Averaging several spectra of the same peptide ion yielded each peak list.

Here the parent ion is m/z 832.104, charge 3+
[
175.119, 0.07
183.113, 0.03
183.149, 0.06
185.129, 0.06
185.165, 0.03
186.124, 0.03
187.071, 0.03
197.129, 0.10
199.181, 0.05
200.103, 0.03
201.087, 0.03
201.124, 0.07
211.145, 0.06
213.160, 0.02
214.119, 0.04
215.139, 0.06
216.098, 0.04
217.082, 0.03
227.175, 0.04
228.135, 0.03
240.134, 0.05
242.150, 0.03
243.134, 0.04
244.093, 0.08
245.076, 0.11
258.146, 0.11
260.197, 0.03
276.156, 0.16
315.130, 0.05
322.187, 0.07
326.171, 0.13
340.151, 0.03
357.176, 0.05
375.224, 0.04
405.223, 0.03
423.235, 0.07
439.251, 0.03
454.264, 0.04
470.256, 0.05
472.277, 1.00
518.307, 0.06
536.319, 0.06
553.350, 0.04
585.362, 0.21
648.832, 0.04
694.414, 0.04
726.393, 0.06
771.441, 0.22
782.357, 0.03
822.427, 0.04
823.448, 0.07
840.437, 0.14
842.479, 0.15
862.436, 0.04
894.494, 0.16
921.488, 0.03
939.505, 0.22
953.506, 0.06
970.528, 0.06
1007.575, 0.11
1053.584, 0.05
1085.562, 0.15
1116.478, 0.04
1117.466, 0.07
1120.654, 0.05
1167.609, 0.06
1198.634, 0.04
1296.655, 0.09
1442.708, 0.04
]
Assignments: int LP-CO 183.15, b2 185.13, int VL-CO 185.17, int NV-CO 186.12, int PV 197.13, int QA 200.10, int LP 211.15, int VL 213.16, int NV 214.12, int TL 215.14, int DQ-CO 216.10, int DE-CO 217.08, int EL 243.13, int DQ 244.09, int DE 245.08, y2-H2O 258.15, y2 276.16, int DQA 315.13, b3 322.19, int PVE 326.17, int LDQ 357.18, y3 375.22, b4-H2O 405.22, b4 423.24, int LPVE 439.25, y4-H2O 454.26, b8++ 470.26, y4 472.28, b5-H2O 518.31, b5 536.32, y5 585.36, b11++ 648.83, b6 726.39, y6 771.44, b7-H2O 822.43, b7 840.44, y7 842.48, b15++ 862.44, b8-H2O 921.49, b8 939.51, y8-NH3 953.51, y8 970.53, y9 1085.56, b10 1167.61, b11 1296.66, y12 1442.71
Shortlist:
1) AIHTLW(kyn)NVLDELDQAWLPVEK 0.99
Modified residues: oxidation to kynurenine on W6 | Elemental formula: C115H176N28O34 | Theoretical neutral mass: 2493.2904 Da

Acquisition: Taxonomy: Escherichia coli. For these spectra the fragmentation method was HCD.